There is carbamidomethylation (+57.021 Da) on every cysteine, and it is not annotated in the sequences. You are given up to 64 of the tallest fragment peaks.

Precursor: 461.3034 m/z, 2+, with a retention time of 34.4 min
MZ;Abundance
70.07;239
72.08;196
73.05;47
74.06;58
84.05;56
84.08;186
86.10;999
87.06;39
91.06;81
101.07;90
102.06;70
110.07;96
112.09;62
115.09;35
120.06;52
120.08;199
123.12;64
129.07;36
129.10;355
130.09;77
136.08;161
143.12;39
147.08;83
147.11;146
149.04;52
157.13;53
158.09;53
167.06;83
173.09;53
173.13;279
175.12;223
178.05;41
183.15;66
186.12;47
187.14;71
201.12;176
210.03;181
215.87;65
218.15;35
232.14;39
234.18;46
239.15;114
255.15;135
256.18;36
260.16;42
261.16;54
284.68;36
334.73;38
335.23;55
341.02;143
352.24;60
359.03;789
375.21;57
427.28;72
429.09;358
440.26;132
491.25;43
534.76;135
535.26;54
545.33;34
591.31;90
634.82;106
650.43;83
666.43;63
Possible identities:
1. VRLIPAPR	fairly high
PTMs: none
Elemental formula: C42H76N14O9
Theoretical neutral mass: 920.5920 Da
Error: +0.3 ppm
Matched intensity: 31%
Bond coverage: 4 of 7
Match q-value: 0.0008
Protein: Small ribosomal subunit protein uS5 (Esi_0345_0012, D7FYI4)
Protein's organism: Ectocarpus siliculosus
Peak annotations:
ion	m/z
P immonium	70.07
V immonium	72.08
L/I immonium	86.10
R-NH3 immonium	112.09
y1-NH3	158.09
y1	175.12
b2-NH3	239.15
y2-NH3	255.15
b2	256.18
b3-NH3	352.24
y4	440.26
b6	650.43
y6	666.43

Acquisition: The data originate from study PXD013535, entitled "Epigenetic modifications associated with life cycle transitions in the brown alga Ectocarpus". This sample is of Ectocarpus siliculosus origin. Experimental condition: strain: Ec32; material: histones from isolated nuclei; extract: acid-extracted histones, SDS-PAGE gel band, protease digest. Protein cleavage by trypsin. Instrument used: Q Exactive HF-X. Fragmentation used: HCD.